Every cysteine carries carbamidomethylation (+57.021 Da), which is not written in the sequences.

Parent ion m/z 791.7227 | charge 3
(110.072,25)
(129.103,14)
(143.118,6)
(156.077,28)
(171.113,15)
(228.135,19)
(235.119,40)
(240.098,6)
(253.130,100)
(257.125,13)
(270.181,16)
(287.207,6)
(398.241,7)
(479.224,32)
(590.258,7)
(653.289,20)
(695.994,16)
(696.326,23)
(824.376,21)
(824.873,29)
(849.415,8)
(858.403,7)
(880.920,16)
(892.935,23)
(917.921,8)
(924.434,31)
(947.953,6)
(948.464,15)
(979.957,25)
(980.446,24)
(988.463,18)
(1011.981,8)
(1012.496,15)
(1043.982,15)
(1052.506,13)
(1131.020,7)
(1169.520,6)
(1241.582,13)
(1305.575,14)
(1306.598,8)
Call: LGVQQSLGWVHYM[Oxidation]IHEPEPH
Est. probability: 0.99
Alternatives: none
PTMs: oxidation on M13
Molecular formula: C108H157N29O30S
Matched intensity: 70%
Cleavages seen: 11 of 19
Species: Homo sapiens
Stretches of unproven order: L1-G2, G8-V10, H11-M13, I14-E16, P17-E18
Ions assigned: [(110.07, "immonium H"), (143.12, "a2"), (156.08, "y1"), (171.11, "b2"), (228.14, "internal-VQ"), (235.12, "y2-H2O"), (253.13, "y2"), (257.13, "internal-QQ"), (270.18, "b3"), (398.24, "b4"), (479.22, "y4"), (590.26, "y5-H2O"), (653.29, "y10++"), (824.38, "y13++"), (824.87, "y13++ 13C"), (858.40, "y7"), (880.92, "y14++"), (924.43, "y15++"), (979.96, "y16-NH3++"), (988.46, "y16++"), (1043.98, "y17-NH3++"), (1305.58, "y10")]

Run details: Sample organism: Homo sapiens. Peptides were fragmented with HCD.